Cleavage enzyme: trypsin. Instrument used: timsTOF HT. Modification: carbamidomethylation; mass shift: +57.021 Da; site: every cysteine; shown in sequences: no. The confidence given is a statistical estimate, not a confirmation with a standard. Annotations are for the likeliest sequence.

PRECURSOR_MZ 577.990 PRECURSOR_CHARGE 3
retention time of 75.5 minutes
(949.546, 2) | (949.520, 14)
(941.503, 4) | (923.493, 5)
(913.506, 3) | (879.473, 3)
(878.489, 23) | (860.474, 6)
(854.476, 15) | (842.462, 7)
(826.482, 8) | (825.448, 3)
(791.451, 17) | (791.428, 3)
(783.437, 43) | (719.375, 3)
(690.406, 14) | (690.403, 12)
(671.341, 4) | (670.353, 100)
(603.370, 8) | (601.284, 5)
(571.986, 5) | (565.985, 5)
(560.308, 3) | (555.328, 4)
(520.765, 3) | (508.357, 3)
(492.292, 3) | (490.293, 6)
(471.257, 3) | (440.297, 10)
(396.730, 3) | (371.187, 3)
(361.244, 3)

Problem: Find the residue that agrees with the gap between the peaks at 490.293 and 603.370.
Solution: The spacing of 113.077 matches leucine or isoleucine (L/I), whose residue mass is 113.084.

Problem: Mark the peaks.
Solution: y3 (361.244), y4 (490.293), y5 (603.370), y6 (690.403), y7 (791.451), y8 (878.489), y9 (949.520), b4 (440.297), b5 (555.328), b6 (670.353), b7 (783.437), b8 (854.476), b9 (941.503), b9^2+ (471.257), y8-18 (860.474), b9-18 (923.493), a8 (826.482), a9 (913.506), precursor-18^3+ (571.986)

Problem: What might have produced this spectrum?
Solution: {"RLGLDDLASTSLETLK": "firm"}

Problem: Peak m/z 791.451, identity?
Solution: The peak at m/z 791.451 belongs to y7, i.e. the last 7 residues (TSLETLK), charge 1+.

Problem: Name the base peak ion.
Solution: It is b6 at m/z 670.353: the first 6 residues (RLGLDD), charge 1+.

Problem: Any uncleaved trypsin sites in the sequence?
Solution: Cleavage was missed after R1, for a total of 1.

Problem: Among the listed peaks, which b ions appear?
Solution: b4, b5, b6, b7, b8 and b9.